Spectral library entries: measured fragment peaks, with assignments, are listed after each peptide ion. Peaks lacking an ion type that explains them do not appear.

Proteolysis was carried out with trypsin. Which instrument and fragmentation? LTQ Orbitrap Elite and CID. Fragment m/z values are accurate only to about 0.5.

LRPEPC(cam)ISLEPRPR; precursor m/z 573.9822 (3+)
[272.28, 7] y2
[468.35, 13] b8-18^2 or a4
[484.58, 13] y8^2 or y12^3
[496.40, 19] b4
[525.40, 7] y4
[564.67, 100] y9^2
[565.33, 36] a5
[613.08, 21] y10^2
[636.30, 7] y5-18
[725.86, 27] y12^2
[753.63, 57] b6
[754.61, 12] b6 isotope
[767.30, 8] y6
Confidence in the match: 99%